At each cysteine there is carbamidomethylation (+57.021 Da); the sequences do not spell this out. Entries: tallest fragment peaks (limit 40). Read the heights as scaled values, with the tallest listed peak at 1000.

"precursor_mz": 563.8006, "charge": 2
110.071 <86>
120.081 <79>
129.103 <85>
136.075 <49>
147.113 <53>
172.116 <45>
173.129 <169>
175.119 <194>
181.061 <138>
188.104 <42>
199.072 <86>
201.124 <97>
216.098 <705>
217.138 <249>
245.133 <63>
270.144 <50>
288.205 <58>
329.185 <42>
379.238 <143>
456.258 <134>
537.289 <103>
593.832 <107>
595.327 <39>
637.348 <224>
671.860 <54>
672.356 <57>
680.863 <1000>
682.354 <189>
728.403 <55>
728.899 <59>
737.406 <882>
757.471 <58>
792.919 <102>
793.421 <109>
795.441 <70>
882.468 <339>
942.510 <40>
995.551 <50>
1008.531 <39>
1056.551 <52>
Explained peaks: 882.468 = y8, 217.138 = a2, 175.119 = y1, 682.354 = y6, 795.441 = y7, 245.133 = b2, 995.551 = y9, 136.075 = immonium Y, 595.327 = y5
ID: MLSISSAYVR
Probability: 0.99
Lower-ranked matches: n/a
Mods: none | Chemical formula: C49H83N13O15S | Mass error: +1.3 ppm | Intensity explained: 20% | From protein: E3 ubiquitin-protein ligase RNF213 (Rnf213, E9Q555) | Location: 893-902 | Order taken from the database: S6-V9

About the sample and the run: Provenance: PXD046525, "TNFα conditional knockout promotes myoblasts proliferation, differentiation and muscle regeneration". Taxon: Mus musculus. Sample conditions: material: primary myoblasts; genotype: floxed control (Tnf flox); time: 2 days differentiation; extract: nuclear protein fraction. Protein cleavage by trypsin. Note that the data were acquired on Orbitrap Exploris 480 with HCD fragmentation.